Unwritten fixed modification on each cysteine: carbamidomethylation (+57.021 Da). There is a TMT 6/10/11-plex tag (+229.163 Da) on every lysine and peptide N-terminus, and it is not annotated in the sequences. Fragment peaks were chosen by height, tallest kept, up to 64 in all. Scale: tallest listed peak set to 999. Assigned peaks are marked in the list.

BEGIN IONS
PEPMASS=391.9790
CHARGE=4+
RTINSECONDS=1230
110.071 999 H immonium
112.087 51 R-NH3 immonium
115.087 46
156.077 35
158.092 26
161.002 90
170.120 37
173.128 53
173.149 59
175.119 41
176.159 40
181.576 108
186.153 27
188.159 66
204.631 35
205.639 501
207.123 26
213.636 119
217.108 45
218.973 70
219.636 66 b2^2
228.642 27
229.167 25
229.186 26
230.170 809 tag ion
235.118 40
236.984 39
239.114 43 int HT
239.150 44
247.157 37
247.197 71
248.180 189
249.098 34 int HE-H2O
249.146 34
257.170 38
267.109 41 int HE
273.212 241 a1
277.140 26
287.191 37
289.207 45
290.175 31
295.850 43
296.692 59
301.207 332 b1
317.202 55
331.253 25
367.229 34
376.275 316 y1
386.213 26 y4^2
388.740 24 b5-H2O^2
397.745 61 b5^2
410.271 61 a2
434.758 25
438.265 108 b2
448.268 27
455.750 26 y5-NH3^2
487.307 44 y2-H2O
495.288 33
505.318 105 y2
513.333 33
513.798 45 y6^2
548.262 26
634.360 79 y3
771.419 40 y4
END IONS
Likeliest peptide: AHTVRHEEK
Assignment confidence: very high
Calculated monoisotopic mass: 1563.8887 Da
Precursor mass error: -1.2 ppm
Bonds covered: 7 of 8
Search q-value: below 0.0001
From protein: Myc-associated zinc finger protein (Maz, P56671)
Species: Mus musculus
Precursor neutral mass: 1563.887 Da
Order taken from the database: V4-R5

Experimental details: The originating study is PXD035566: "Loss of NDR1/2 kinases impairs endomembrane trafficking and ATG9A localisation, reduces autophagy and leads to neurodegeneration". Sample origin: Mus musculus. Recorded for this sample: strain: C57BL/6J background; material: hippocampus; time: postnatal day 20; extract: total proteome (phospho-enrichment flow-through), high-pH reversed-phase fraction; tmt mix: 5 control and 5 Ndr1/2 double knockout hippocampi; fraction: high-pH fraction 4. The enzyme used for digestion was trypsin. The spectra come from Orbitrap Eclipse, and fragmentation was by HCD.